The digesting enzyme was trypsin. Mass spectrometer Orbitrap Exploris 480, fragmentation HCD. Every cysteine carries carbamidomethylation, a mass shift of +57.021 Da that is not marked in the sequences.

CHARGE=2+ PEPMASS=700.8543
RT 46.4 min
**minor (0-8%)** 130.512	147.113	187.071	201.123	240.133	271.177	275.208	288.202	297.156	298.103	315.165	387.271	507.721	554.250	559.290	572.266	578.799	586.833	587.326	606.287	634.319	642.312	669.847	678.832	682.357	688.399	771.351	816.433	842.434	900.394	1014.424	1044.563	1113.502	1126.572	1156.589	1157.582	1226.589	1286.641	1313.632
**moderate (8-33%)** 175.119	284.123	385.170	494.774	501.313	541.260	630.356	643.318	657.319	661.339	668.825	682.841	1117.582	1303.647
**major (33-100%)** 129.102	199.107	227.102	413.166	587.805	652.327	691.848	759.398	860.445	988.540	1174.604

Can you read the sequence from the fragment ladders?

The 2+ precursor ion, m/z 700.8543, has neutral mass 1399.694 Da.

In the y series, reading runs from the C-terminus and begins at water plus a proton (19.018):
y1 175.119: +156.101 = R
y2 288.202: +113.083 = L/I
y3 387.271: +99.069 = V
y4 501.313: +114.042 = N
y5 630.356: +129.043 = E
y6 759.398: +129.042 = E
y7 860.445: +101.047 = T
y8 988.540: +128.095 = K
y9 1117.582: +129.042 = E
y10 1174.604: +57.022 = G
y11 1303.647: +129.043 = E
From the end of the y ladder to the whole peptide (MH+): 97.05 = P

For the b series, read from the N-terminus and start from a proton (1.007):
b2 227.102: +226.095 = perhaps E + P (order unknown)
b3 284.123: +57.021 = G
b4 413.166: +129.043 = E
b5 541.260: +128.094 = K
b6 642.312: +101.052 = T
b7 771.351: +129.039 = E
b8 900.394: +129.043 = E
b10 1113.502: +213.108 = perhaps G + R, or N + V (order unknown)
b11 1226.589: +113.087 = L/I
Going from the last b ion to the whole peptide (MH+ minus water): 156.10 = R

The peptide comes out as PEGEKTEENVLR, calculated mass 1399.694 Da. The mass differences alone cannot distinguish L from I.

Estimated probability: 0.99
Peak identities:
- 860.445: y7
- 1174.604: y10
- 587.805: y10++
- 988.540: y8
- 652.327: y11++
- 691.848: precursor-H2O++
- 227.102: b2
- 199.107: a2
- 413.166: b4
- 759.398: y6
- 175.119: y1
- 643.318: y11-H2O++
- 284.123: b3
- 630.356: y5
- 1303.647: y11
- 541.260: b5
- 501.313: y4
- 494.774: y8++
- 1117.582: y9
- 385.170: a4
- 1226.589: b11
- 288.202: y2
- 842.434: y7-H2O
- 578.799: y10-H2O++
- 1113.502: b10
- 900.394: b8
- 642.312: b6
- 771.351: b7
- 387.271: y3
- 1157.582: y10-NH3
- 315.165: int. GEK
- 1156.589: y10-H2O
- 271.177: y2-NH3
- 297.156: int. GEK-H2O
- 187.071: int. EG
- 507.721: b9++
- 559.290: y9++